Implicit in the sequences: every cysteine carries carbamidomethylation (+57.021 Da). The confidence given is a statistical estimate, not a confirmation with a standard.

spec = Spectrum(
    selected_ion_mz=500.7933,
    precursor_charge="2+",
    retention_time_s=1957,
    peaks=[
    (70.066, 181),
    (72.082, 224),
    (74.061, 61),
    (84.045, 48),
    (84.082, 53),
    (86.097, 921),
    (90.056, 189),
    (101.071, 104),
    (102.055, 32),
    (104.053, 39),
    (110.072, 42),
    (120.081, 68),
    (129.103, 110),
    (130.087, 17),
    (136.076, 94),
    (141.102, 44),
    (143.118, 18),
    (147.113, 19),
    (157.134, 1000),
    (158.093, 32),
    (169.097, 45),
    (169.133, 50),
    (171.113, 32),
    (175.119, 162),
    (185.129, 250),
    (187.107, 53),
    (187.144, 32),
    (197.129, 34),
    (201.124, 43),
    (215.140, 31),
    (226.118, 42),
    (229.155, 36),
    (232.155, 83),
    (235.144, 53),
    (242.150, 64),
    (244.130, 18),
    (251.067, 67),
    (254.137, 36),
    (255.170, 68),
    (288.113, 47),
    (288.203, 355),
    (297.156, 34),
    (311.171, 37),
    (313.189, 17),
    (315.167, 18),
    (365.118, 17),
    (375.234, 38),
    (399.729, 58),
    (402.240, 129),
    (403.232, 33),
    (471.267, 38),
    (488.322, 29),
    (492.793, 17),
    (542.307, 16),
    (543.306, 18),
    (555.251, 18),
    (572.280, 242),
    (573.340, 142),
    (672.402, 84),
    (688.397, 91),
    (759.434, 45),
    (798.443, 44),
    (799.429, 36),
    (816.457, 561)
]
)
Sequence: ALQAELSLR 0.99
Formula: C43H77N13O14
Calculated mass: 999.5713 Da
Mass error: +0.8 ppm
Explained intensity: 58%
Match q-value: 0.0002
Order not shown by the fragments: A1-L2, A4-E5
Marked peaks:
175.119: y1
288.203: y2
375.234: y3
488.322: y4
688.397: y6
816.457: y7
185.129: b2
313.189: b3
158.093: y1-NH3
798.443: y7-H2O
799.429: y7-NH3
399.729: y7-H2O 2+
157.134: a2
201.124: internal LS
242.150: internal LQ
84.045: immonium E-H2O
86.097: immonium L/I
101.071: immonium Q
102.055: immonium E

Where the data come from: Species of origin: Myxococcus xanthus DK 1622. Experimental condition: strain: DK1622 derivative. Proteins were subjected to digestion with trypsin. Analysis was carried out on Q Exactive.